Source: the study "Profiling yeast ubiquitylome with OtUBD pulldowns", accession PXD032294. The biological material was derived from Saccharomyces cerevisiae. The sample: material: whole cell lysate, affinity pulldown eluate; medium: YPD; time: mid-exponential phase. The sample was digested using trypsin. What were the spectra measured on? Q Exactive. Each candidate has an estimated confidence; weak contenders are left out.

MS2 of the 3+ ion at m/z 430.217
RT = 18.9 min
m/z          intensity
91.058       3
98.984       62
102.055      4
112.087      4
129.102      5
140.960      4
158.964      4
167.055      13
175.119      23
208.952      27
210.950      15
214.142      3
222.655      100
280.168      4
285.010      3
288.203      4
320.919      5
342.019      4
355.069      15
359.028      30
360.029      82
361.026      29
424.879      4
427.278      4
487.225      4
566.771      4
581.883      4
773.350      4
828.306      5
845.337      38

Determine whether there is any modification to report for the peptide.
No modifications to list.

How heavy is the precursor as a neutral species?
Neutral mass: 1287.629 Da; formula: (m/z − 1.00728) × 3.

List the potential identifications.
RNESNEDIRR (99%)

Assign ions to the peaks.
222.655 is y3^2+; 845.337 is b7; 175.119 is y1; 828.306 is b7-NH3; 112.087 is Imm-R-NH3; 102.055 is Imm-E; 566.771 is y9^2+; 427.278 is y3-NH3; 280.168 is y4^2+; 487.225 is b4; 214.142 is y3-NH3^2+

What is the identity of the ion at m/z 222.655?
The m/z 222.655 peak is y3^2+, meaning the last 3 residues (IRR), charge 2+.

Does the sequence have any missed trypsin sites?
2; cleavage was missed after R1 and R9.